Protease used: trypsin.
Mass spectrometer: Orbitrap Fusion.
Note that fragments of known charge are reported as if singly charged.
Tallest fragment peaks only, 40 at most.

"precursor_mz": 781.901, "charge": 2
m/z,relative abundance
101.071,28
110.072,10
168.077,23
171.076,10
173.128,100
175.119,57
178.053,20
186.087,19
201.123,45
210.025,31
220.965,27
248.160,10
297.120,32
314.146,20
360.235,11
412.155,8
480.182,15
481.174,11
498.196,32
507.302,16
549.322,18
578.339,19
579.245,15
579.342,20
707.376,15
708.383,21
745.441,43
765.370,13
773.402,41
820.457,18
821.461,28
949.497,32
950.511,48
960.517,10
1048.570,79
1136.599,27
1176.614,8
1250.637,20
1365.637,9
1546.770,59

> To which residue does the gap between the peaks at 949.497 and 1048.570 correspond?
gap=99.073; residue=valine (V); residue mass=99.068

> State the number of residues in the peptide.
14 residues in total.

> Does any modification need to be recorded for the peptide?
Modifications to report: none.

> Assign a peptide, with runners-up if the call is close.
- QGQNSVEIEAFGKR - 99%

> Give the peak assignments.
| m/z | ion |
|---|---|
| 101.071 | a1 |
| 168.077 | b2-H2O |
| 175.119 | y1 |
| 186.087 | b2 |
| 297.120 | b3-NH3 |
| 314.146 | b3 |
| 360.235 | y3 |
| 498.196 | b5-NH3 |
| 507.302 | y4 |
| 578.339 | y5 |
| 707.376 | y6 |
| 773.402 | prec-NH3^2+ |
| 820.457 | y7 |
| 949.497 | y8 |
| 1048.570 | y9 |

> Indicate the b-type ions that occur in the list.
b2 and b3.

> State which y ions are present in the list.
y1, y3, y4, y5, y6, y7, y8 and y9.